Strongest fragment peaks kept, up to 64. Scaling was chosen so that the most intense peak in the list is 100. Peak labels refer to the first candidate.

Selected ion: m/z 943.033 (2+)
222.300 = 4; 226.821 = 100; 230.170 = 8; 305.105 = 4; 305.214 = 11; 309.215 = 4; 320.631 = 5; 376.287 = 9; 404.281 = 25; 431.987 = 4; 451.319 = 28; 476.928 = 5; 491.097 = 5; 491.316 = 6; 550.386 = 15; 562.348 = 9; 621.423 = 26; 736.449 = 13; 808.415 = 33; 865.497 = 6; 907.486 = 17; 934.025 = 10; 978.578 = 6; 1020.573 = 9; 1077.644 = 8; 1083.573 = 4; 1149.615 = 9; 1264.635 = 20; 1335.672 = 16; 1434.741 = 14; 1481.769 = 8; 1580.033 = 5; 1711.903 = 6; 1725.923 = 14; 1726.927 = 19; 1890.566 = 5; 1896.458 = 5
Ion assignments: y(1) +K(+304.21) at 451.32; y(2) +V at 550.39; y(3) +A at 621.42; y(4) +D at 736.45; y(5) +E at 865.50; y(6) +L at 978.58; y(7) +V at 1077.64; y(11) at 1481.77; b(1) +(+304.21)-V at 404.28; b(2) +S at 491.32; b(3) +A at 562.35; b(5) +MD at 808.42; b(6) +V at 907.49; b(7) +L at 1020.57; b(8) +E at 1149.62; b(9) +D at 1264.64; b(10) +A at 1335.67; b(11) +V at 1434.74; a(1) at 376.29; p-H2O++ at 934.03; tag ion at 305.21
Hits:
1. (+304.21)-VSAMDVLEDAVK(+304.21), 99%
Monoisotopic mass: 1884.0523 Da
Explained intensity: 60%
Source protein: Two-component response regulator homolog (narL, Q6MJE1)
Location: 129-140
Organism: Bdellovibrio bacteriovorus
Residues the ladder does not order: M4-D5

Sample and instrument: This sample is of Bdellovibrio bacteriovorus HD100 origin. Recorded for this sample: strain: HD100 and K-12 MG1655; material: cell pellet; genotype: wild type; medium: Ca/HEPES buffer. The digestion used trypsin. Instrument: Orbitrap Fusion Lumos.